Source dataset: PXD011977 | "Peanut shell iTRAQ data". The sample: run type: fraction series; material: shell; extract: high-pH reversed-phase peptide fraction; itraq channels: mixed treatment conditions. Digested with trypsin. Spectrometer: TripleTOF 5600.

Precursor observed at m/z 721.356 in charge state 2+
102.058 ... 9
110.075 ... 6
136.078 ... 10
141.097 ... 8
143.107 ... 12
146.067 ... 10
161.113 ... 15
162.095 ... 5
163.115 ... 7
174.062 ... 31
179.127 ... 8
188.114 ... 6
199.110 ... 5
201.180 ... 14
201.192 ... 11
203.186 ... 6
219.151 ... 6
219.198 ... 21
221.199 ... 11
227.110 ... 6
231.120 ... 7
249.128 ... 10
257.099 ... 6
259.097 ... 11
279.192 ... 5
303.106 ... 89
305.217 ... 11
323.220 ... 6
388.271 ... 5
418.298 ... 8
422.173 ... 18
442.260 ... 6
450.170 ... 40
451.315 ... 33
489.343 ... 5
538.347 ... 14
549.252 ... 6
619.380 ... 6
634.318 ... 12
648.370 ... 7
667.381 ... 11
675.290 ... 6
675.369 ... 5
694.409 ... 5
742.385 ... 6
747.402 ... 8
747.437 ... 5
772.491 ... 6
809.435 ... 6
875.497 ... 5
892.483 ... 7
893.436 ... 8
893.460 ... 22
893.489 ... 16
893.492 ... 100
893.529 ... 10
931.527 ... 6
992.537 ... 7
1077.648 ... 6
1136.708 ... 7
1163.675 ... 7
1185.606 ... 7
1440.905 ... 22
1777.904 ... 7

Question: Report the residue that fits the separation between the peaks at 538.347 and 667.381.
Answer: Subtraction gives 129.034, which matches the residue mass of glutamate (E) (129.043).

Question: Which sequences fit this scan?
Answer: [Acetyl]-MEFVPEESK[iTRAQ8plex]
Match confidence: almost certain
Other possibilities: none

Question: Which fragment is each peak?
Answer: 451.315 y1+, 538.347 y2+, 667.381 y3+, 893.489 y5+, 303.106 b2+, 450.170 b3+, 422.173 a3+

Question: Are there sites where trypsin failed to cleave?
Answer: No, none.